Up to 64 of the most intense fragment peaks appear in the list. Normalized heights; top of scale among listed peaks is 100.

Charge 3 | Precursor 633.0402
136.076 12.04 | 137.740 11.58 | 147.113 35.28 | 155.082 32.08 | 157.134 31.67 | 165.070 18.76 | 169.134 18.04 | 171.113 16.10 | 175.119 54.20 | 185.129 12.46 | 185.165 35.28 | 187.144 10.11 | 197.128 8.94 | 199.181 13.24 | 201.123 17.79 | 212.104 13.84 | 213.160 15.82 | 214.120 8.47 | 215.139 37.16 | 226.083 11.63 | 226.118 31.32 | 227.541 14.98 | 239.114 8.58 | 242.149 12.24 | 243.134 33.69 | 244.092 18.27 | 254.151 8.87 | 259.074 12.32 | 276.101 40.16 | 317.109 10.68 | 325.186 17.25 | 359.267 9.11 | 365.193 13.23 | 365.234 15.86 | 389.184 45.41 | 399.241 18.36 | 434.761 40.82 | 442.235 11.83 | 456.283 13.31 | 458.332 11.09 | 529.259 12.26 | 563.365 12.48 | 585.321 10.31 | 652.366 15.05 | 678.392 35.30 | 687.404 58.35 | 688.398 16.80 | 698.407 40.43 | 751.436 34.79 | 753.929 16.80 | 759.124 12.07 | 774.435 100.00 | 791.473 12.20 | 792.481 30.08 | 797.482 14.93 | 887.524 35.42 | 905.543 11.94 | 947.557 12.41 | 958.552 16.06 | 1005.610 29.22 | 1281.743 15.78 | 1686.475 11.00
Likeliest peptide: IEAGTLLVAAAISGGDVLVK
Confidence: almost certain
Elemental formula: C85H149N21O27; Calculated monoisotopic mass: 1896.0932 Da; Cleavages seen: 12 of 19; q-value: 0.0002; Protein: UDP-N-acetylglucosamine 1-carboxyvinyltransferase (murA, Q1D2Q7); Species: Myxococcus xanthus; Measured neutral mass: 1896.099 Da; Residues whose order the peaks leave open: I1-E2, G4-L6, G14-D16, L18-V19
Assigned peaks: 147.113 (y1); 214.120 (internal-AAA); 215.139 (a2); 242.149 (internal-VAA); 243.134 (b2); 317.109 (internal-SGGD); 359.267 (y3); 458.332 (y4); 585.321 (b6); 687.404 (y7); 698.407 (b7); 774.435 (y8); 792.481 (y17++); 797.482 (b8); 887.524 (y9); 958.552 (y10)
Looks chimeric with: M[+15.9949]QLPQFQTLIDIFKR (3+, m/z 632.01): 175.119 (y1); 276.101 (b2); 389.184 (b3); 563.365 (y4); 678.392 (y5); 791.473 (y6); 1005.610 (y8)

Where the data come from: Sample species: Myxococcus xanthus DK 1622. Conditions of this sample: strain: DK1622 derivative. Protease used: trypsin. Mass spectrometer: Q Exactive.